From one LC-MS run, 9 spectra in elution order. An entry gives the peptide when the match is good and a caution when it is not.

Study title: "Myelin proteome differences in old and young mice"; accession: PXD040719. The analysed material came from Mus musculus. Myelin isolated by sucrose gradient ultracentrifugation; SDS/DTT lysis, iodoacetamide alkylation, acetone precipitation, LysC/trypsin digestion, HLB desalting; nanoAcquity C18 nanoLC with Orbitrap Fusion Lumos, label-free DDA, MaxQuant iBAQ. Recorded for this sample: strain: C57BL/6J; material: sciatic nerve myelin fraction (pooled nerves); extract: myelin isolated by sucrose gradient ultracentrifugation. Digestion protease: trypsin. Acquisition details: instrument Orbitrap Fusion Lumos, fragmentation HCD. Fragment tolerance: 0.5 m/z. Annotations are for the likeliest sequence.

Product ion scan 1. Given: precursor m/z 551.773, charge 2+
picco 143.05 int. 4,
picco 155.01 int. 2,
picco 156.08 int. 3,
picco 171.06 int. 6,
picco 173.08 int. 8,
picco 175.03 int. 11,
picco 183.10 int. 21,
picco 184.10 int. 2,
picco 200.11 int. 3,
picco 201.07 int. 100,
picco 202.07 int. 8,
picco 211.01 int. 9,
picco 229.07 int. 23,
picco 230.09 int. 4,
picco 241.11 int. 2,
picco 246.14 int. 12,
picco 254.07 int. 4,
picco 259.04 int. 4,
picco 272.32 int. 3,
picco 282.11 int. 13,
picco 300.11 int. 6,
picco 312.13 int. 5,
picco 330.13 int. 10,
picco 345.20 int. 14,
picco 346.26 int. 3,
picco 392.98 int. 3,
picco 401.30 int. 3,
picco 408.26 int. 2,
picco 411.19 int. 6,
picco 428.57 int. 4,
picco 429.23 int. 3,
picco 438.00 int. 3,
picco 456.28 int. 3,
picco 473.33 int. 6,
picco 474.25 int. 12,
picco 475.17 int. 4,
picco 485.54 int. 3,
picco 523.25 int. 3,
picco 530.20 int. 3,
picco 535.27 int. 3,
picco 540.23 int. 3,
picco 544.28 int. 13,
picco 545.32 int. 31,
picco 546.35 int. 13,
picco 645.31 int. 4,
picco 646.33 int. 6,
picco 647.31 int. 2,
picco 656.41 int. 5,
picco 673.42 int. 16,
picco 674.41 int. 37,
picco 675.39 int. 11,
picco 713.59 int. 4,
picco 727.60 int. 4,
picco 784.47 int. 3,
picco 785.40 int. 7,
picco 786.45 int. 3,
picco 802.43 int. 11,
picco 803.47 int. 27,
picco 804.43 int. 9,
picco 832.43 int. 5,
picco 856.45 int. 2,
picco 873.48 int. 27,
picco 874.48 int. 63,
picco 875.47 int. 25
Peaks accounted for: {"y1": 175.03, "y2": 246.14, "y3": 345.20, "y4": 474.25, "y5": 545.32, "y6": 674.41, "y7": 803.47, "y8": 874.48, "b2": 229.07, "b3": 300.11, "b4": 429.23, "y4-H2O": 456.28, "y6-H2O": 656.41, "y7-H2O": 785.40, "y8-H2O": 856.45, "b2-H2O": 211.01, "b3-H2O": 282.11, "b4-H2O": 411.19, "b5-H2O": 540.23, "a2": 201.07, "a5": 530.20, "y4 isotope": 475.17, "y5 isotope": 546.35, "y6 isotope": 675.39, "y7 isotope": 804.43, "y8 isotope": 875.47}
Proposed sequence: EVAEEAQ[Deamidated]VAR
Est. probability: 0.98
Modified residues: deamidation on Q7
Formula: C45H75N13O19
Monoisotopic mass: 1101.5302 Da
Share of listed intensity explained: 67%
Taxon: Mus musculus

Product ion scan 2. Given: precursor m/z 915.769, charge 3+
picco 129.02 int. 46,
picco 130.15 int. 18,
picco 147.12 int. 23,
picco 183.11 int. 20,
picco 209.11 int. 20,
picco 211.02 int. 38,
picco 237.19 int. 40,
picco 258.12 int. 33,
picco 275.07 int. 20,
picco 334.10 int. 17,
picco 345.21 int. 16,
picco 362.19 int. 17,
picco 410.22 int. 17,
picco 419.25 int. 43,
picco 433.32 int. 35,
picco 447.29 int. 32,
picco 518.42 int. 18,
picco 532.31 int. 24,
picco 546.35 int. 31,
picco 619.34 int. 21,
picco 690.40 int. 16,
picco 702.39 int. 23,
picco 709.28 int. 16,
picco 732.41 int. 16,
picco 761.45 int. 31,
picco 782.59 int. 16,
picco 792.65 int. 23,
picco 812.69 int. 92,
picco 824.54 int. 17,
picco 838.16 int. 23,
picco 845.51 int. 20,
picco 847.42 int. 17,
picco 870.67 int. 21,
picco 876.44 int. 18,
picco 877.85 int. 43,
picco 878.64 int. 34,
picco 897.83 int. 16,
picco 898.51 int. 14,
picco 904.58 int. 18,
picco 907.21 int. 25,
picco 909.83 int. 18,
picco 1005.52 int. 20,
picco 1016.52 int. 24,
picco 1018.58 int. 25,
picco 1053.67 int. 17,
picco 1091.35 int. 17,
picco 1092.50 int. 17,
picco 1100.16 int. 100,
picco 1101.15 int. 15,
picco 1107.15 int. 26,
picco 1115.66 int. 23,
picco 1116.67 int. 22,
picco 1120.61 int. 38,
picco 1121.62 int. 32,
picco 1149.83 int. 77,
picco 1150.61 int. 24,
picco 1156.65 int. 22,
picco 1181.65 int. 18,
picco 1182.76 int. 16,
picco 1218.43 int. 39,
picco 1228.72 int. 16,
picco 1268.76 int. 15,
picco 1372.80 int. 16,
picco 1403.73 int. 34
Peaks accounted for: {"y1": 147.12, "y2": 275.07, "y3": 362.19, "y4": 419.25, "y5": 532.31, "y6": 619.34, "y7": 690.40, "y8": 761.45, "y9": 876.44, "y10": 1005.52, "y11": 1120.61, "y15²⁺": 782.59, "y17²⁺": 904.58, "y19²⁺": 1018.58, "y20²⁺": 1100.16, "y21²⁺": 1149.83, "y22²⁺": 1218.43, "y23³⁺": 845.51, "y24³⁺": 877.85, "b2": 211.02, "b4": 447.29, "b5": 546.35, "b10": 1181.65, "b15²⁺": 870.67, "b20²⁺": 1107.15, "y2-NH3": 258.12, "y3-NH3": 345.21, "a2": 183.11, "y22³⁺ or b14²⁺": 812.69, "precursor-H2O³⁺": 909.83, "y11 isotope": 1121.62, "b10 isotope": 1182.76}
Proposed sequence: LPVHVYEVDEEADKDEDAASLGSQK picked at isotope +1
Est. probability: 0.99
Modified residues: none
Formula: C117H182N30O46
Monoisotopic mass: 2743.2824 Da
Share of listed intensity explained: 59%
Taxon: Mus musculus

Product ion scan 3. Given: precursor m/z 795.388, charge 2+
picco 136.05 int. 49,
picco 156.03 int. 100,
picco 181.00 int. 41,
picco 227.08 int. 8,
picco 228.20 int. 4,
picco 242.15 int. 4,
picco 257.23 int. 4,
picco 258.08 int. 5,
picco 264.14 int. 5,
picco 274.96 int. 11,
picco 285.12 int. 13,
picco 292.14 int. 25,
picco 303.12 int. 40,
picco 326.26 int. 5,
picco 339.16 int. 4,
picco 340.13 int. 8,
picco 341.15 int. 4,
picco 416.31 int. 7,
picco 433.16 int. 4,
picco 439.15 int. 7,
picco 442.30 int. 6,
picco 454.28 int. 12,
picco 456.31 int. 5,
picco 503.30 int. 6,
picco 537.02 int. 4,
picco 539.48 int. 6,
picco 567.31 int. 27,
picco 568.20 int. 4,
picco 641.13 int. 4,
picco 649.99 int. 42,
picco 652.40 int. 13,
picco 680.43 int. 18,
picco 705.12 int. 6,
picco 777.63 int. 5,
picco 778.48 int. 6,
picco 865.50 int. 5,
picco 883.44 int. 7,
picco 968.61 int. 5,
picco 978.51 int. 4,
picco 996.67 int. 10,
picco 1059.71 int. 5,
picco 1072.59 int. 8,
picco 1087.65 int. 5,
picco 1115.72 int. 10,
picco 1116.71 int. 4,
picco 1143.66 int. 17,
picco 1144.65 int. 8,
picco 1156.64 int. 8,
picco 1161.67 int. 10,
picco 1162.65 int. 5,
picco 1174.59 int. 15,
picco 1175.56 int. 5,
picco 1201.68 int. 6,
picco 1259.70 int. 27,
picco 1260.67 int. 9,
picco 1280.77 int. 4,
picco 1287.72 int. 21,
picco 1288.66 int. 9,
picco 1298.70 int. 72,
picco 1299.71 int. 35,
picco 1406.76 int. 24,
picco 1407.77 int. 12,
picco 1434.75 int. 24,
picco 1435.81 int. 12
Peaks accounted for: {"y1": 156.03, "y2": 303.12, "y3": 416.31, "y4": 503.30, "y10": 1072.59, "y10²⁺": 537.02, "y11": 1201.68, "y12": 1298.70, "y12²⁺": 649.99, "b2": 292.14, "b10": 1087.65, "b11": 1174.59, "b12": 1287.72, "b13": 1434.75, "y2-H2O": 285.12, "y12-H2O": 1280.77, "b11-H2O": 1156.64, "a2": 264.14, "a12": 1259.70, "a13": 1406.76, "b11 isotope": 1175.56, "b12 isotope": 1288.66, "y12 isotope": 1299.71, "b13 isotope": 1435.81}
Proposed sequence: YQPEGGRDAISIFH
Est. probability: 0.99
Modified residues: none
Formula: C71H104N20O22
Monoisotopic mass: 1588.7634 Da
Share of listed intensity explained: 57%
Taxon: Mus musculus

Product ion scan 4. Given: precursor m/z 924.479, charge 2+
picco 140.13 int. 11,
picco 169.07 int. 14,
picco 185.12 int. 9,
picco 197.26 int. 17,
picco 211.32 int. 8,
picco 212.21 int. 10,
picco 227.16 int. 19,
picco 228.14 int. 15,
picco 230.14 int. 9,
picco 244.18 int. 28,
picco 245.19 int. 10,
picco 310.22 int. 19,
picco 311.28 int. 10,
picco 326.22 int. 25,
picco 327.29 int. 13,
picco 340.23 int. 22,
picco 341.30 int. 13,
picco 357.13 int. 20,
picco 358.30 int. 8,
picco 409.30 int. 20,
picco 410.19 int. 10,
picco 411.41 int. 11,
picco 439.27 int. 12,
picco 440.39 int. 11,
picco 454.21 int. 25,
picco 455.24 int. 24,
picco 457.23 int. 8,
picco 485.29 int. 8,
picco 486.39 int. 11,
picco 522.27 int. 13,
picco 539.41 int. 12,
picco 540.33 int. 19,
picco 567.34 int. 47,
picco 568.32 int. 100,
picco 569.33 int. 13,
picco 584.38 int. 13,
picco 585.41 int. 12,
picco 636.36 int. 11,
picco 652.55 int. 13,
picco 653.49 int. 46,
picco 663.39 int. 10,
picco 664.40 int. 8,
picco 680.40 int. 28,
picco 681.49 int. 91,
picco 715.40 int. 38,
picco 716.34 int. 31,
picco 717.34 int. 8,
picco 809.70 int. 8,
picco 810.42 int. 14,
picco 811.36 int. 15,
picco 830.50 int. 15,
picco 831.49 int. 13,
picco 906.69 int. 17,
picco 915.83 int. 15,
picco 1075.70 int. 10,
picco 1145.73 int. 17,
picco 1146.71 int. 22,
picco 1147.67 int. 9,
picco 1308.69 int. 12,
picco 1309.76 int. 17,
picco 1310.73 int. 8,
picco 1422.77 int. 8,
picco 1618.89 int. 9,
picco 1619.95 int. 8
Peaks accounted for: {"y6": 715.40, "y7": 830.50, "y10": 1145.73, "y11": 1308.69, "y14²⁺": 809.70, "b2": 230.14, "b5": 539.41, "b2-H2O": 212.21, "b3-NH3": 310.22, "b4-NH3": 409.30, "b5-NH3": 522.27}
Proposed sequence: QTPVLYAMLDHSRSTK picked at isotope +1
Est. probability: 0.90
Modified residues: none
Formula: C80H131N23O25S
Monoisotopic mass: 1845.9407 Da
Share of listed intensity explained: 15%
Taxon: Mus musculus

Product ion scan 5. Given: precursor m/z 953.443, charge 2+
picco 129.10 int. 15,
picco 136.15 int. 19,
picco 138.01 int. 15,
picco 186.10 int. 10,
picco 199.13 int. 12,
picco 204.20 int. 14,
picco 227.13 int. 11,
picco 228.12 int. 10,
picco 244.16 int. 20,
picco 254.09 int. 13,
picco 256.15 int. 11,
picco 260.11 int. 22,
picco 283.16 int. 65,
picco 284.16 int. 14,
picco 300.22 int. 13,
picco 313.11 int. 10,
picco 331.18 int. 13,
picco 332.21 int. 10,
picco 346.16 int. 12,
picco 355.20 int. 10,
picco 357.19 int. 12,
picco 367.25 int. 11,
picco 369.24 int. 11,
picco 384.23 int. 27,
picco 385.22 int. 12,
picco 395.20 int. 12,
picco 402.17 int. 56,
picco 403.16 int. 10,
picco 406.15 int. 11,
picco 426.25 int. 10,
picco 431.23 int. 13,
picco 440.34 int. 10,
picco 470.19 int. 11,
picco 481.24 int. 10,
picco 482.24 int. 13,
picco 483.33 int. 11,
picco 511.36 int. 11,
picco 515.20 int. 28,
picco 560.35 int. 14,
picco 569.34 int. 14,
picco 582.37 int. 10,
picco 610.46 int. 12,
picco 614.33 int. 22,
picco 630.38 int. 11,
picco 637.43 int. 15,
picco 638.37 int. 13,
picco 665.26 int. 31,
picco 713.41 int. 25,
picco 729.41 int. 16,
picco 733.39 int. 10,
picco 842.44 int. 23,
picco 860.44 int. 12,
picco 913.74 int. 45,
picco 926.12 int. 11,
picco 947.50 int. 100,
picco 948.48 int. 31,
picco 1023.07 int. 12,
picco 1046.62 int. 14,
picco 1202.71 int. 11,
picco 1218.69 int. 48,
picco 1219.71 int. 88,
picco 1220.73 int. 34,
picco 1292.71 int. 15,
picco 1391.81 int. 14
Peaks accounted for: {"y6": 665.26, "y9": 947.50, "y10": 1046.62, "y12": 1292.71, "b3": 260.11, "b4": 331.18, "b5": 402.17, "b6": 515.20, "b7": 614.33, "b8": 729.41, "b9": 860.44, "b4-H2O": 313.11, "b5-H2O": 384.23, "b9-H2O": 842.44, "b5 isotope": 403.16, "y9 isotope": 948.48}
Proposed sequence: SGDAAIVDMVPGKPMCVES
Est. probability: 0.99
Modified residues: none
Formula: C79H132N20O28S3
Monoisotopic mass: 1904.8682 Da
Share of listed intensity explained: 34%
Taxon: Mus musculus

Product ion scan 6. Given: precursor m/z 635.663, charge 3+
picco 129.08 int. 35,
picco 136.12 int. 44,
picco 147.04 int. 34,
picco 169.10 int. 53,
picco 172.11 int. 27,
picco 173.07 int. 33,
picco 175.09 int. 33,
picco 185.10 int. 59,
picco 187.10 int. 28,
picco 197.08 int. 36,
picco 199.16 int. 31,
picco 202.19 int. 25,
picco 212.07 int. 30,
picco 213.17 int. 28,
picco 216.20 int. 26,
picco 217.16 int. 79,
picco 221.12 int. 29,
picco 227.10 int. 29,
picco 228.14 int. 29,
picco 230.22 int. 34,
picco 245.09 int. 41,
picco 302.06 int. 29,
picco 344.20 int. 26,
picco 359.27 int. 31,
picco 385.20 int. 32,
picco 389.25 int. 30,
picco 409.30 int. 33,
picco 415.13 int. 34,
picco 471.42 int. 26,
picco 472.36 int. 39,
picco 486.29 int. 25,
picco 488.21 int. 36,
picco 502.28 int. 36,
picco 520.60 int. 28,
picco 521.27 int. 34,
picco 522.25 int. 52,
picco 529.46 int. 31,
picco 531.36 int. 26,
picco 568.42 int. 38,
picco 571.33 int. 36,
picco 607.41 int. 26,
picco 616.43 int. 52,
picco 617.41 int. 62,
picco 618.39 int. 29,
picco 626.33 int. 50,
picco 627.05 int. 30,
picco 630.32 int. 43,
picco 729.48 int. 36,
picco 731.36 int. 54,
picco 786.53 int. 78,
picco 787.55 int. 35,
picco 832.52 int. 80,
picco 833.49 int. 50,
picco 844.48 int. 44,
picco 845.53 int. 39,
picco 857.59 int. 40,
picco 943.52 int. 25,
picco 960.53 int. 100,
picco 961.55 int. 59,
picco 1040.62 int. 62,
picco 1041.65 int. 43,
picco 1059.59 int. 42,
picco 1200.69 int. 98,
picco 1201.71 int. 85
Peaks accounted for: {"y1": 175.09, "y3": 359.27, "y4": 488.21, "y5": 616.43, "y6": 729.48, "y7": 832.52, "y8": 960.53, "y9": 1059.59, "b2": 245.09, "b4²⁺": 202.19, "b5": 502.28, "y8-NH3": 943.52, "b2-H2O": 227.10, "b2-NH3": 228.14, "b4-H2O": 385.20, "b6-H2O": 571.33, "a2": 217.16, "y7 isotope": 833.49, "y8 isotope": 961.55}
Proposed sequence: MLSAVSQQVQCIQEALR picked at isotope +1
Est. probability: 0.99
Modified residues: none
Formula: C79H138N24O26S2
Monoisotopic mass: 1902.9656 Da
Share of listed intensity explained: 32%
Taxon: Mus musculus

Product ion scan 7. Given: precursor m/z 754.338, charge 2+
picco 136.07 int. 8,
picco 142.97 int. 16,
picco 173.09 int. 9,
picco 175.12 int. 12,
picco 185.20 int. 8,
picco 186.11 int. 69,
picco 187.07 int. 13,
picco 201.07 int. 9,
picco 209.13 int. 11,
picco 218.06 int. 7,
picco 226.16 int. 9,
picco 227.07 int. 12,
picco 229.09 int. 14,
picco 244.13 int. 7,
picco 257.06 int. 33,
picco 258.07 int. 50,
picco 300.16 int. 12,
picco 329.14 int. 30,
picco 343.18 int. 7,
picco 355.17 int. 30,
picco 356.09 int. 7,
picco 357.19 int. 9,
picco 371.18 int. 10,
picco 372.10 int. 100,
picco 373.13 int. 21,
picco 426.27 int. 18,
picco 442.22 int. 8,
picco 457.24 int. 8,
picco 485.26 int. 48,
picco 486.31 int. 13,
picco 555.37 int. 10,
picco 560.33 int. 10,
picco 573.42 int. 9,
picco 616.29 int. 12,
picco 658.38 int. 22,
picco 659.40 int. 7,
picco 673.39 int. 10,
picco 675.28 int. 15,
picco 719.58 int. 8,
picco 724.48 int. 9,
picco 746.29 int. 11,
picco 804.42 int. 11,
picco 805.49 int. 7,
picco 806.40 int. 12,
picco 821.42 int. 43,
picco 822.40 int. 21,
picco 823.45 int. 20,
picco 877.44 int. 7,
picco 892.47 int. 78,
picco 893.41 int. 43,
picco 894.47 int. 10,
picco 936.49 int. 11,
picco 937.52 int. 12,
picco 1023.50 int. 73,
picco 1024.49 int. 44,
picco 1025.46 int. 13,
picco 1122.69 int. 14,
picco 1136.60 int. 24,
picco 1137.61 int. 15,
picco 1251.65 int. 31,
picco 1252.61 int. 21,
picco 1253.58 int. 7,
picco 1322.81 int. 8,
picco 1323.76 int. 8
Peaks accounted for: {"y2": 218.06, "y3": 355.17, "y4": 426.27, "y5": 555.37, "y6": 658.38, "y7": 821.42, "y8": 892.47, "y9": 1023.50, "y10": 1136.60, "y11": 1251.65, "b2": 186.11, "b3": 257.06, "b4": 372.10, "b5": 485.26, "b6": 616.29, "y2-NH3": 201.07, "y7-NH3": 804.42, "a3": 229.09, "a5": 457.24, "imm Y": 136.07, "y3 isotope": 356.09, "b4 isotope": 373.13, "b5 isotope": 486.31, "y7-NH3 isotope": 805.49, "y7 isotope": 822.40, "y8 isotope": 893.41, "y9 isotope": 1024.49, "y10 isotope": 1137.61, "y11 isotope": 1252.61}
Proposed sequence: [Carbamyl]-AAADLMAYCEAHAK
Est. probability: 0.85
Modified residues: carbamylation on the N-terminus
Formula: C63H98N18O21S2
Monoisotopic mass: 1506.6595 Da
Share of listed intensity explained: 66%
Taxon: Mus musculus

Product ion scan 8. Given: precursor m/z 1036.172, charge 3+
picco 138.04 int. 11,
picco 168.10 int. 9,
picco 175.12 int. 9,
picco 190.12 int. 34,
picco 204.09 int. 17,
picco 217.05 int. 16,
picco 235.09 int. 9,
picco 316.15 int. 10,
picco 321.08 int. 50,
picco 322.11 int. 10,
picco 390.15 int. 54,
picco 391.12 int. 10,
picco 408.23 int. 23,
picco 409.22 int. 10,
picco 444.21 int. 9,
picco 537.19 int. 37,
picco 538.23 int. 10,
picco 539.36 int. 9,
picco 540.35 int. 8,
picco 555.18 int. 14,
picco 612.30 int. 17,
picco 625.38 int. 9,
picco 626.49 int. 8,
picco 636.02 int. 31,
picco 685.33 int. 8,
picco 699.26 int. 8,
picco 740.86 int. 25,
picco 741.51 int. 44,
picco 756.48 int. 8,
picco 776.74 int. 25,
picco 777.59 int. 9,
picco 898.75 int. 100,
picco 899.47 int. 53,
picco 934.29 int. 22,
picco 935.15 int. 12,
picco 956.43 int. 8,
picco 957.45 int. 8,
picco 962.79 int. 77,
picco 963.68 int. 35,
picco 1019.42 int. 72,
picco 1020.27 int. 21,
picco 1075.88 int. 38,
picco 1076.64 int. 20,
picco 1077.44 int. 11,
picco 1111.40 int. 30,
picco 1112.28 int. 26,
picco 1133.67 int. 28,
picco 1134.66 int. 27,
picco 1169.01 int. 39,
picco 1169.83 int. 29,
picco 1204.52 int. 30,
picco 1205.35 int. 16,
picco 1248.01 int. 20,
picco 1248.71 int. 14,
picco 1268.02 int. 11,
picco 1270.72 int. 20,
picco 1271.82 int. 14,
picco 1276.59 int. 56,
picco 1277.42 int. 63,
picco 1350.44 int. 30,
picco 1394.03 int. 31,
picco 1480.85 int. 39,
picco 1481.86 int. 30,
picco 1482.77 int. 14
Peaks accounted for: {"y5": 625.38, "y11": 1133.67, "y12": 1270.72, "y12²⁺": 636.02, "y14": 1480.85, "y14²⁺": 740.86, "y15²⁺": 776.74, "y17²⁺": 898.75, "y18²⁺": 934.29, "y21²⁺": 1075.88, "y22²⁺": 1111.40, "y23²⁺": 1169.01, "y24²⁺": 1204.52, "y25²⁺": 1248.01, "y26²⁺": 1276.59, "b9": 957.45, "y1 or b1": 175.12, "y19²⁺ or y8": 962.79, "y9 or y20²⁺": 1019.42, "y12 isotope": 1271.82, "y14 isotope": 1481.86}
Proposed sequence: [Carbamyl]-MM[Oxidation]SFGSADALLGAPFAPLHGGGSLHYSLSR
Est. probability: 0.65
Other contenders: [Carbamyl]-M[Oxidation]MSFGSADALLGAPFAPLHGGGSLHYSLSR [0.20]
Localization is not certain.
Taxon: Mus musculus

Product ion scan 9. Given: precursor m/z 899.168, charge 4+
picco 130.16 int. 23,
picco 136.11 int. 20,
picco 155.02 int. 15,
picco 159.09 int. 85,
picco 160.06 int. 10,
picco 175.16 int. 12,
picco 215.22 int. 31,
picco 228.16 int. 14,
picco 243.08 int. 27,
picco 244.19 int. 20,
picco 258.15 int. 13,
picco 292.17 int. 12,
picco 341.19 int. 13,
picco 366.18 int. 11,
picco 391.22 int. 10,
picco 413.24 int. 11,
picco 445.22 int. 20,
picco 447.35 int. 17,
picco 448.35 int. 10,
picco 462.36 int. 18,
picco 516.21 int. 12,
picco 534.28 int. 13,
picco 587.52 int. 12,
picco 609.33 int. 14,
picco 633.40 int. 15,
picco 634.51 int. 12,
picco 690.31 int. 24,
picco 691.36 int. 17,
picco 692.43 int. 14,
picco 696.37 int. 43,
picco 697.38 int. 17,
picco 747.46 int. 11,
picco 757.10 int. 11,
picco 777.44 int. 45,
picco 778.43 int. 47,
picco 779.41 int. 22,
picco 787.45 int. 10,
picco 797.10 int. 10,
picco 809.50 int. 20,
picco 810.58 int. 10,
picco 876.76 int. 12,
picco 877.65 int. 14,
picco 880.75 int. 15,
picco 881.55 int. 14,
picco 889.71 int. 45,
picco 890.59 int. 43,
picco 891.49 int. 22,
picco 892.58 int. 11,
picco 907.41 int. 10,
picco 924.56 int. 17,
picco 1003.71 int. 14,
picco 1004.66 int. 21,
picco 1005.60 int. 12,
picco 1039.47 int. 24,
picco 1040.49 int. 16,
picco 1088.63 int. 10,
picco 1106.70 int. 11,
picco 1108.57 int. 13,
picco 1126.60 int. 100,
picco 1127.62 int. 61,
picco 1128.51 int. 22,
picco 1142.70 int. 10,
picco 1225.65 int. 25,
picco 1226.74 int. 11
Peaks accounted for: {"y1": 175.16, "y3": 462.36, "y4": 609.33, "y5": 696.37, "y6": 809.50, "y7": 924.56, "y8": 1039.47, "y9": 1126.60, "y10": 1225.65, "b2": 243.08, "b5": 534.28, "b6": 633.40, "b7": 690.31, "b8": 777.44, "b10": 1004.66, "y9-H2O": 1108.57, "b11-NH3": 1088.63, "a2": 215.22, "b4-H2O or y3-NH3": 445.22, "imm Y": 136.11, "imm W": 159.09, "y5 isotope": 697.38, "y6 isotope": 810.58, "b10 isotope": 1005.60, "y8 isotope": 1040.49, "y9 isotope": 1127.62, "y10 isotope": 1226.74}
Proposed sequence: EIYGAVGSQVTLHCSFWSSEWVSDDISFTWR picked at isotope +1
Est. probability: 0.98
Modified residues: none
Formula: C164H230N40O50S
Monoisotopic mass: 3591.6405 Da
Share of listed intensity explained: 55%
Taxon: Mus musculus